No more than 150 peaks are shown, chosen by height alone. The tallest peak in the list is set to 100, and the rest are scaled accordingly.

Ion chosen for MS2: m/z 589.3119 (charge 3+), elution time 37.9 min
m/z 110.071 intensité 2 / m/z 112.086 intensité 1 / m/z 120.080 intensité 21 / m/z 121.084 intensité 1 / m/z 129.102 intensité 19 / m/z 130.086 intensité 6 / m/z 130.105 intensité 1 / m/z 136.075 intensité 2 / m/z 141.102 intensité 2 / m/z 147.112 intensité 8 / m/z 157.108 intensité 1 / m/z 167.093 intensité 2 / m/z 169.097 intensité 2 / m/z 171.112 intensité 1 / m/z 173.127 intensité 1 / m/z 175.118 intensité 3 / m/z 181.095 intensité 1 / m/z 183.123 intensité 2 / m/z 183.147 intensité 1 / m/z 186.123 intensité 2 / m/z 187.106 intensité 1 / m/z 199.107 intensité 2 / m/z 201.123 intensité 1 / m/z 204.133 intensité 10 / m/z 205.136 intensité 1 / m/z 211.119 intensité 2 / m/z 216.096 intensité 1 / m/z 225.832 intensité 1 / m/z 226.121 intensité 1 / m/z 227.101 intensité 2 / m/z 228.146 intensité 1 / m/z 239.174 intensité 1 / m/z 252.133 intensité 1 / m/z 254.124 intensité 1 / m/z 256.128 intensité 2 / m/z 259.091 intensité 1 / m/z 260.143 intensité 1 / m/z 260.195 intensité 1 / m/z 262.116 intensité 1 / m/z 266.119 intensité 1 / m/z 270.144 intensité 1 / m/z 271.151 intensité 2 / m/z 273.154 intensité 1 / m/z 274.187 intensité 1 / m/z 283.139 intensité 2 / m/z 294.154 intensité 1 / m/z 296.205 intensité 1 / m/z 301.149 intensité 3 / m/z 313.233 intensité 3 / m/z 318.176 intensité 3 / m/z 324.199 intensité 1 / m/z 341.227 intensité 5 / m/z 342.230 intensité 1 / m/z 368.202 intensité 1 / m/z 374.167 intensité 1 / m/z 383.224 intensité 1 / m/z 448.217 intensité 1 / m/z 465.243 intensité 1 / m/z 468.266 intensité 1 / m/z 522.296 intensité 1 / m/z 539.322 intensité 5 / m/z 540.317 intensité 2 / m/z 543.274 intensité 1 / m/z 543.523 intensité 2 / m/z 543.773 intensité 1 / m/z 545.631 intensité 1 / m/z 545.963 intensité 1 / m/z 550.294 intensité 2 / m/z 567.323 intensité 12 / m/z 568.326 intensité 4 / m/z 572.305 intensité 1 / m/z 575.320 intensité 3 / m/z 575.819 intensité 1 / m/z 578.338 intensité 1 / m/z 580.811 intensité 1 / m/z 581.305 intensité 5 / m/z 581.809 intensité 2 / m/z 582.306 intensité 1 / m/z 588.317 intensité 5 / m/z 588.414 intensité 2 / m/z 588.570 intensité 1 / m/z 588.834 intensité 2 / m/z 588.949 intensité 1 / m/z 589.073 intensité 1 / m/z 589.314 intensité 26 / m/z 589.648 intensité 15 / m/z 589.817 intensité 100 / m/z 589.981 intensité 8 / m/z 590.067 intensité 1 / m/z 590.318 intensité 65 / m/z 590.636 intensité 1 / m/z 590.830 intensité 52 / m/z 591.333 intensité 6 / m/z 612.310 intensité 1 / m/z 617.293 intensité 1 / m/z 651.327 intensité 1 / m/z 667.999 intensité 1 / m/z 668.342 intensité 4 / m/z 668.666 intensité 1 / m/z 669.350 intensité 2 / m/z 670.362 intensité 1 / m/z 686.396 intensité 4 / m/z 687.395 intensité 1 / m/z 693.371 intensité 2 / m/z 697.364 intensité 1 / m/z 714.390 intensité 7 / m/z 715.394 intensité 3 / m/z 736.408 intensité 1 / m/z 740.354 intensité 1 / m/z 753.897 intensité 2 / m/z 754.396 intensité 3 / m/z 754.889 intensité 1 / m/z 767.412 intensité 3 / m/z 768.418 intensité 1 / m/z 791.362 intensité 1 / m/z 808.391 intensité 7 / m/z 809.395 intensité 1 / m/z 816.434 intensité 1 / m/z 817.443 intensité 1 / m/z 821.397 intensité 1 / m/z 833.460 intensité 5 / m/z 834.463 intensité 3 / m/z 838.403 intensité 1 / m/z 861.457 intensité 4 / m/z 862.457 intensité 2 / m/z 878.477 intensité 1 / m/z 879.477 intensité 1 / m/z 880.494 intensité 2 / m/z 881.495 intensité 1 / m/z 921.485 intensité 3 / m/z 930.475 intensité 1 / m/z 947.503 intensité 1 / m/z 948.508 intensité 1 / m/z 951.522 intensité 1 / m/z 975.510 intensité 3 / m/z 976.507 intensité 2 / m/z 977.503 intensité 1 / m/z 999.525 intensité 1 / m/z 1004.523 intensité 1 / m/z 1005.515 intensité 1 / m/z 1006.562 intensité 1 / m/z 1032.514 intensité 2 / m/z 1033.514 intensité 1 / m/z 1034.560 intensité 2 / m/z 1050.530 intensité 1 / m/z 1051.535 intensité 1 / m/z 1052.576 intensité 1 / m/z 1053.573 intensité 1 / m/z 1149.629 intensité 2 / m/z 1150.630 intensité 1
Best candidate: MKEEVPTALVEAH(cam)VR
Reliability: 40%
Precursor neutral mass: 1764.914 Da
Fragment annotation: 589.314 precursor^3, 589.648 precursor^3 isotope, 589.981 precursor^3 2nd isotope, 668.342 y5, 767.412 y6, 175.118 y1, 754.396 y13^2 isotope, 575.320 y10^2, 110.071 imm. H, 669.350 y5 isotope, 753.897 y13^2, 1149.629 y10, 1034.560 y9-18, 880.494 y7, 260.143 b2, 157.108 y1-18, 951.522 y8, 112.086 imm. R-17, 768.418 y6 isotope, 575.819 y10^2 isotope, 1150.630 y10 isotope, 274.187 y2, 1052.576 y9, 468.266 y3, 1053.573 y9 isotope, 545.963 y14^3 isotope, 999.525 b9, 545.631 y14^3, 617.293 b5, 881.495 y7 isotope, 226.121 y3-17^2, 651.327 y5-17

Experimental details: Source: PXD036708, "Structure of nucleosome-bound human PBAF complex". The sample material stems from Homo sapiens. Structural study of the recombinant 13-subunit human PBAF chromatin remodeling complex bound to an in vitro acetylated nucleosome in the ADP-BeF3 state. Cross-linking mass spectrometry of the PBAF-nucleosome complex supported cryo-EM model building; the three runs are repeat injections of one cross-linked sample. Recorded for this sample: strain: Expi293F; material: purified recombinant PBAF complex bound to acetylated nucleosome; treatment: DSS cross-linking with ADP-BeF3. The digesting enzyme was trypsin. Precursors were fragmented using HCD; instrument: Q Exactive.